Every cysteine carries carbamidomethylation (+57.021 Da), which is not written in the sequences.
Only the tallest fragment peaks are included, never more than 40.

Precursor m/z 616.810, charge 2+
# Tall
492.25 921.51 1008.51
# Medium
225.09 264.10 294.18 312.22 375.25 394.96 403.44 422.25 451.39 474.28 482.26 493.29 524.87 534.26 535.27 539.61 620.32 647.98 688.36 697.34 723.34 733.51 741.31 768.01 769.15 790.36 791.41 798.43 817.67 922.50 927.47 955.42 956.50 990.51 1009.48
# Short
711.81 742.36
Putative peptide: SHSMGIGAPFTK [99%]
Monoisotopic mass: 1231.6019 Da | Intensity explained: 65% | Backbone bonds with an ion: 6 of 11 | Precursor neutral mass: 1231.605 Da
Ion assignments: 225.09 (b2); 294.18 (b3-H2O); 312.22 (b3); 474.28 (y4-H2O); 482.26 (b5-H2O); 492.25 (y4); 493.29 (y4 iso1); 620.32 (y6); 723.34 (b8-H2O); 733.51 (y7); 741.31 (b8); 742.36 (b8 iso1); 790.36 (y8); 791.41 (y8 iso1); 921.51 (y9); 922.50 (y9 iso1); 990.51 (y10-H2O); 1008.51 (y10); 1009.48 (y10 iso1)

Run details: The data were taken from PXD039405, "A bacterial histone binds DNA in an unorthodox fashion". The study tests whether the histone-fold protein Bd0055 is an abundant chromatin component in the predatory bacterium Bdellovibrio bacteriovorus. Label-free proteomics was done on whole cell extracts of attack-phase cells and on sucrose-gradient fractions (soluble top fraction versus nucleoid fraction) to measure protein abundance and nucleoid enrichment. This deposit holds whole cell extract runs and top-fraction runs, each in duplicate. The proteins had been digested by trypsin. The data were collected using CID fragmentation. Fragment masses are of low resolution, good to about 0.5 m/z.